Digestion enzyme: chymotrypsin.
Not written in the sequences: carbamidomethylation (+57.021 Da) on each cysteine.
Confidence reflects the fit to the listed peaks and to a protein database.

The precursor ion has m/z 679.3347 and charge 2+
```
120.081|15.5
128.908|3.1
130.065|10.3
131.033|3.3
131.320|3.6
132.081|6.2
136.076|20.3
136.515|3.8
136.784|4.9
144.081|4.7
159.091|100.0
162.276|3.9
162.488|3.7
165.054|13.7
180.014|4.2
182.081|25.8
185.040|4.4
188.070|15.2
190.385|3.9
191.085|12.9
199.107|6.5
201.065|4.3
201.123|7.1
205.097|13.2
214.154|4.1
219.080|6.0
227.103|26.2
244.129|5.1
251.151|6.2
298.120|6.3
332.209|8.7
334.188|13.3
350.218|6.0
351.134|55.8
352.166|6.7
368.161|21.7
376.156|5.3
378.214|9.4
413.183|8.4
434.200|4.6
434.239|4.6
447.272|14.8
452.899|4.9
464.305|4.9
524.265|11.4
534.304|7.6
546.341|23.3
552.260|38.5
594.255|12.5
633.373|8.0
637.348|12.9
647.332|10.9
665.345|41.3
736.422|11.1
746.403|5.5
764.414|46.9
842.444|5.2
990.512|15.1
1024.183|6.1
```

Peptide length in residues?
Peptide length = 11 residues.

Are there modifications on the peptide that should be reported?
Negative.

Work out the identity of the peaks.
immonium Y 136.08
immonium W 159.09
y1 182.08
a2 191.09
internal-PE-CO 199.11
b2 219.08
internal-PE 227.10
internal-HI 251.15
b3-H2O 298.12
internal-PVH 334.19
internal-VHI 350.22
y2 368.16
internal-PEW 413.18
internal-PVHI 447.27
a5 524.27
internal-PVHIV 546.34
b5 552.26
y4 594.26
a6 637.35
b6-H2O 647.33
b6 665.35
a7 736.42
b7-H2O 746.40
b7 764.41
b9 990.51

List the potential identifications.
- MSPVHIVPEWY (confidence 99%)